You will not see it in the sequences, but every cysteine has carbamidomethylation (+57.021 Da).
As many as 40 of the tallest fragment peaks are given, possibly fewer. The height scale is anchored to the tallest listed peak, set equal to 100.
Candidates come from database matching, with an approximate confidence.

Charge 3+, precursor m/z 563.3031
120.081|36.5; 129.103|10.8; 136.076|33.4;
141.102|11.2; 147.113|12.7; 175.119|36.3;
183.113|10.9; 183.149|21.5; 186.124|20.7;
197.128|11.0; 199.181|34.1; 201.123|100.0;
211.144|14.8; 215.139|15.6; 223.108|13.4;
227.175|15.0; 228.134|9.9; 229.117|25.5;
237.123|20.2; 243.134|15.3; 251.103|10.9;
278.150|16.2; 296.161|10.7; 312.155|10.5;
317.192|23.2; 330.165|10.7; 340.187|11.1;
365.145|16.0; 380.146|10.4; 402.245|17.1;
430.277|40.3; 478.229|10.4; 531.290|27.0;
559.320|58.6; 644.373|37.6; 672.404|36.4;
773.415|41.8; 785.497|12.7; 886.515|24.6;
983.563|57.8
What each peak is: y1 +R 175.119; y3 +AA 317.192; y4 +L 430.277; y5 +E 559.320; y6 +L 672.404; y7 +L 785.497; b2 +DL 229.117; b3 +T 330.165; b3-H2O 312.155; a2 201.123; internal LT-H2O 197.128; internal LT 215.139; internal LE 243.134; internal PPT-H2O 278.150; internal PPT 296.161; internal TYD 380.146; immonium Y 136.076
Call: DLTYDPPTLLELAAR, 99%
Explained intensity: 49%; Bonds covered: 8 of 14; Taxon: Homo sapiens; Observed mass: 1686.887 Da; Residues the ladder does not order: D1-L2, Y4-T8
Apparently also in the isolation window: LLSYNLPLELENLR/3 at m/z 562.99, with b2 227.175; y3 402.245; y4 531.290; y5 644.373; y6 773.415

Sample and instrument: Source organism: Homo sapiens. The sample: material: cell line; strain: JHOS4. The digesting enzyme was trypsin. Fragmentation mode: HCD.